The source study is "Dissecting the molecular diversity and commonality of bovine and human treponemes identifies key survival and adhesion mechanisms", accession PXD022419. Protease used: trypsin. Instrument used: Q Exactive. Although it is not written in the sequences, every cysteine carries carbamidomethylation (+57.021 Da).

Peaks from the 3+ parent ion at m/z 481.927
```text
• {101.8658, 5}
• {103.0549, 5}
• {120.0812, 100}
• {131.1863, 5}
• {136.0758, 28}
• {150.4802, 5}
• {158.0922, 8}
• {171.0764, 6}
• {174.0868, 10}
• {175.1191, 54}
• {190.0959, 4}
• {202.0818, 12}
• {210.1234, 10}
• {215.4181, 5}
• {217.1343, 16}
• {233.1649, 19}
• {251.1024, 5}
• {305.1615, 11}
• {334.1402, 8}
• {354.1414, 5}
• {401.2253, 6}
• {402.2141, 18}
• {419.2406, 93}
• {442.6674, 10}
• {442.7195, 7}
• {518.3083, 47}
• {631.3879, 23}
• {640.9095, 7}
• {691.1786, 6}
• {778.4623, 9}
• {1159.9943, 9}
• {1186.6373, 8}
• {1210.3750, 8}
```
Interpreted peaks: 175.1191 [y1 +R] | 419.2406 [y3 +PF] | 210.1234 [y3++] | 518.3083 [y4 +V] | 631.3879 [y5 +L] | 778.4623 [y6 +F] | 202.0818 [b2 +NS] | 158.0922 [y1-NH3] | 305.1615 [y2-NH3] | 402.2141 [y3-NH3] | 174.0868 [a2] | 251.1024 [internal-SY] | 120.0812 [Imm-F] | 136.0758 [Imm-Y]
Top candidate: NSTSYIFLVPFR
Confidence in the match: 0.99
Modified residues: none
Formula: C69H102N16O18
Calculated monoisotopic mass: 1442.7558 Da
Intensity explained: 75%
Bonds covered: 6 of 11
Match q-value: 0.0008
Protein match: Uncharacterized protein (HMPREF9195_01512, A0AA87NTU1)